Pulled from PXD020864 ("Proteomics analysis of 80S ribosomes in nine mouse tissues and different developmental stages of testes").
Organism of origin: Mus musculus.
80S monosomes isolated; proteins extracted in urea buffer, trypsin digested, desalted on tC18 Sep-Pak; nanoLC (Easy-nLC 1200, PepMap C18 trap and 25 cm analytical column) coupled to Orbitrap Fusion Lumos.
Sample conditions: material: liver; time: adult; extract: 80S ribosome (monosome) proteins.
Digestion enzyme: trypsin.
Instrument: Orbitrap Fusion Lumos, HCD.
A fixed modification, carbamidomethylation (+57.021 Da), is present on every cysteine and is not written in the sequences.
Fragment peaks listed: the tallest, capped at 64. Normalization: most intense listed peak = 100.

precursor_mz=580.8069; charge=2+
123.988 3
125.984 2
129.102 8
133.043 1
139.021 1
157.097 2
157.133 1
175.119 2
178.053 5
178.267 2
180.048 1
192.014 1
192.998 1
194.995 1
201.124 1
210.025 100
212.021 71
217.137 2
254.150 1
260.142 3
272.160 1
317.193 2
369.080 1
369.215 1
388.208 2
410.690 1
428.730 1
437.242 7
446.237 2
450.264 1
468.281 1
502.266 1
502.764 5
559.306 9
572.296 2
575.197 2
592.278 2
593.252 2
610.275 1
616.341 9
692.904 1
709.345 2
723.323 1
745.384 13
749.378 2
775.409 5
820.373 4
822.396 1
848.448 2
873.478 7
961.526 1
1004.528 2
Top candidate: [Carbamyl]-LMKEGLEAAR (highly likely)
Mods: carbamylation on the N-terminus; Calculated monoisotopic mass: 1159.6019 Da; Precursor error: -2.3 ppm; Matched intensity: 21%; Cleavages seen: 7 of 9; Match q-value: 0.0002; Order not shown by the fragments: G5-L6
Identified fragments: 129.102 a1; 157.097 b1; 175.119 y1; 260.142 a2; 317.193 y3; 428.730 y8-NH3²⁺; 437.242 y8²⁺; 446.237 y4; 502.764 y9²⁺; 572.296 p-NH3²⁺; 616.341 y6; 745.384 y7; 873.478 y8; 1004.528 y9